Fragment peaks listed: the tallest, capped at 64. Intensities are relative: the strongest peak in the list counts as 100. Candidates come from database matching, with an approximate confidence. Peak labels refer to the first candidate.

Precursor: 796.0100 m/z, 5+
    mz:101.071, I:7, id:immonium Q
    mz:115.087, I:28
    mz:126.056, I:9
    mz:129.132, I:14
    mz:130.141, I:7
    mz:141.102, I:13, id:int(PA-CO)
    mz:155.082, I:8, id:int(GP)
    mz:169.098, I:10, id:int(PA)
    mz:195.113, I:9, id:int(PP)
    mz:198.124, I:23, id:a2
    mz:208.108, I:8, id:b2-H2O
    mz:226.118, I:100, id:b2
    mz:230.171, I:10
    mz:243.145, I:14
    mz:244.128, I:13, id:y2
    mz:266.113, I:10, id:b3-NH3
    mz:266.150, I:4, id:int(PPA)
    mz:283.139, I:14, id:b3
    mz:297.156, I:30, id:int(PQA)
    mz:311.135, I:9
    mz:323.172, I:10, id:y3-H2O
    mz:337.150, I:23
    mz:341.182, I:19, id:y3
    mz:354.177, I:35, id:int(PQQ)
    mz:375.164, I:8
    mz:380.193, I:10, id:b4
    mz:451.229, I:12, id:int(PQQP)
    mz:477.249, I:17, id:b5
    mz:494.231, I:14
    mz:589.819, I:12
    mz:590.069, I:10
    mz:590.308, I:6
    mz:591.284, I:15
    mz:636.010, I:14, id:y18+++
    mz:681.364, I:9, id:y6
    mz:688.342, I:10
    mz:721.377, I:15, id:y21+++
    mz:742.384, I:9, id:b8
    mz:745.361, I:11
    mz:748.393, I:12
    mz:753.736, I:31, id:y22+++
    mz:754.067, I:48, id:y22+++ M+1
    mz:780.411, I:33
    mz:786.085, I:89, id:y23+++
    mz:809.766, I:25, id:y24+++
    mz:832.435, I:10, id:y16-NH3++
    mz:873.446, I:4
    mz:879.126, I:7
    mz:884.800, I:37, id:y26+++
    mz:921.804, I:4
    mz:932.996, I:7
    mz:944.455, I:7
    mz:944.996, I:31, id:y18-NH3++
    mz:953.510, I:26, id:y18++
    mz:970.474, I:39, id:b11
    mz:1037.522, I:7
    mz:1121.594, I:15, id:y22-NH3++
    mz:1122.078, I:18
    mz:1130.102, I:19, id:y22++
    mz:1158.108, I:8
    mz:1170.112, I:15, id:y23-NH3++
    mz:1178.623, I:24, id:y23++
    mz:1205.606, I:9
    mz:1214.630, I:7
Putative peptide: PQGPPPPAGGNPQQPQAPPAGQPQGPPRPPQGGRPSRPPQ selected as M+1
Conf.: medium, 70%
Next best: PQGPPPPAGGNPQQPQ[+0.9840]APPAGQPQGPPRPPQGGRPSRPPQ - very low, 5%; PQGPPPPAGGNPQQ[+0.9840]PQAPPAGQPQGPPRPPQGGRPSRPPQ - very low, 5%; PQGPPPPAGGNPQ[+0.9840]QPQAPPAGQPQGPPRPPQGGRPSRPPQ - very low, 5%
Measured neutral mass: 3975.014 Da (M+1 peak)

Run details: Species: Homo sapiens. The sample: material: induced sputum supernatant. For these spectra the fragmentation method was HCD.